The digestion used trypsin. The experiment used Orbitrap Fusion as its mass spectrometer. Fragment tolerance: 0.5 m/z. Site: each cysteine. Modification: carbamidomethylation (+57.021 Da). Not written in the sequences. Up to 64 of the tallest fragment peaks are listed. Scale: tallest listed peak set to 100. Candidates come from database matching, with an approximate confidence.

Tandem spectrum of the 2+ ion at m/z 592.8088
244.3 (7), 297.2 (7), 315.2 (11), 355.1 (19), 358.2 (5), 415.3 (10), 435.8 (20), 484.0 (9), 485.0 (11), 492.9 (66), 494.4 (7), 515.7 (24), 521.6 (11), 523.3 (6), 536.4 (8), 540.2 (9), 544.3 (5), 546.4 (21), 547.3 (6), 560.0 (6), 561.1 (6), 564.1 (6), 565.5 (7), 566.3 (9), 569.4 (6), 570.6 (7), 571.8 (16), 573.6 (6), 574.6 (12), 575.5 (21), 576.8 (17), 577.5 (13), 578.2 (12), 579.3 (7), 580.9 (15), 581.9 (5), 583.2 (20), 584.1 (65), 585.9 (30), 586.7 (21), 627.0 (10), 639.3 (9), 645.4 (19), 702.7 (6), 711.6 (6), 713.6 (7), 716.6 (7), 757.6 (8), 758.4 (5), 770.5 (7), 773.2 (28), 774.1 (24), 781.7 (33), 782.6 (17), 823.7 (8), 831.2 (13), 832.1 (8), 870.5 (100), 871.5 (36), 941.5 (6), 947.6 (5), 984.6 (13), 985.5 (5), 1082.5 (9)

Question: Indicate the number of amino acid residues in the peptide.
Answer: Residues: 12.

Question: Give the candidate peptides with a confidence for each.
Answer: LSNPGAVMGNPK
Estimated confidence: 99%

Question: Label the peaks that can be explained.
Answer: 244.3 y(2), 297.2 b(3)-H2O, 315.2 b(3), 358.2 y(3), 415.3 y(4), 435.8 y(9)++, 492.9 y(10)++, 523.3 b(6)-NH3, 536.4 y(11)++, 540.2 b(6), 546.4 y(5), 547.3 y(5) M+1, 584.1 parent-H2O++, 639.3 b(7), 645.4 y(6), 770.5 b(8), 870.5 y(9), 871.5 y(9) M+1, 941.5 b(10), 984.6 y(10), 985.5 y(10) M+1

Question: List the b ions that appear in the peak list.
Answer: b3, b6, b7, b8 and b10.